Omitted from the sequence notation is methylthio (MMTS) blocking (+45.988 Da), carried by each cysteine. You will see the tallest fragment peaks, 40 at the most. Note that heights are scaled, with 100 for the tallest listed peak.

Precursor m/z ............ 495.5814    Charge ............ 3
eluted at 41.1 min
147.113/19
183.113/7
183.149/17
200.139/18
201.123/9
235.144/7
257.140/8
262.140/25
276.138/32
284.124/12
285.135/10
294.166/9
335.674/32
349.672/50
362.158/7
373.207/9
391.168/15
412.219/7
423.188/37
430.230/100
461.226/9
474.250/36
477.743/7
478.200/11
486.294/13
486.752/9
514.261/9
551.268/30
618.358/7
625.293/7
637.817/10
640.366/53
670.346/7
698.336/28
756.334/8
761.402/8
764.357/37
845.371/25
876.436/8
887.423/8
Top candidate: RHEQFM(ox)PIPADK
Confidence: 99%
Could also be: -
Formula: C65H101N19O19S; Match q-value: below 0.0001; Protein's organism: Mus musculus; Order taken from the database: R1-H2, E3-Q4, P7-I8, P9-A10
Explained peaks: 147.113 is y1 | 262.140 is y2 | 276.138 is b4++ | 284.124 is int(PAD) | 294.166 is b2 | 349.672 is b5++ | 412.219 is y4-H2O | 423.188 is b6++ | 430.230 is y4 | 474.250 is precursor-CH4SO+++ | 551.268 is b4 | 640.366 is y6 | 670.346 is a5 | 698.336 is b5 | 845.371 is b6

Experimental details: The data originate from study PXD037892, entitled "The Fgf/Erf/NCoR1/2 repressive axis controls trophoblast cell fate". The sample was sourced from Mus musculus. Recorded for this sample: strain: TSGFP trophoblast stem cell line; material: trophoblast stem cells; genotype: Tbl1x-3xFlag overexpression; treatment: PD0325901; dose: 3 µM; extract: anti-FLAG co-immunoprecipitation of nuclear extract, on-bead digest; method: Orbitrap Fusion Lumos. Digested with trypsin. Dissociation method: HCD.